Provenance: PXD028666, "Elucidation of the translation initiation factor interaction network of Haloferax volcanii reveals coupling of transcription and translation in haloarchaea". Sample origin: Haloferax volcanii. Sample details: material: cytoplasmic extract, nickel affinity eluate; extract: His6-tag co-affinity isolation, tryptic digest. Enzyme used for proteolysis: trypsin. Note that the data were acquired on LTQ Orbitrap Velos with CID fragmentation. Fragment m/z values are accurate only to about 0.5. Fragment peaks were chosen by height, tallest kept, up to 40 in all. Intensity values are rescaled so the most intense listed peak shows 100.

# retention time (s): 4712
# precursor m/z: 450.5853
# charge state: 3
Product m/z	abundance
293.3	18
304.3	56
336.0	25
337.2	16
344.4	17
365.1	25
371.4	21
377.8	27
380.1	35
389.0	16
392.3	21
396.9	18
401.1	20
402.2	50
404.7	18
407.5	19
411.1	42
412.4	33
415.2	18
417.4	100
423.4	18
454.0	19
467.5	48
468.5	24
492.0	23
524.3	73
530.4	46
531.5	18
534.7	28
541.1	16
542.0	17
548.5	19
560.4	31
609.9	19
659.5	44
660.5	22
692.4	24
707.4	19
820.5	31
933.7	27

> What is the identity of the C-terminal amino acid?
R (arginine).

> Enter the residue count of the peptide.
11 residues long.

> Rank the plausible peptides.
1. LHEPTIELLER (confident, 99%)

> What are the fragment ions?
304.3 (y2); 417.4 (y3); 530.4 (y4); 659.5 (y5); 820.5 (b7); 411.1 (b7^2); 933.7 (b8); 467.5 (b8^2); 524.3 (b9^2); 377.8 (y6-H2O^2); 560.4 (b5-H2O); 531.5 (y4 13C); 660.5 (y5 13C)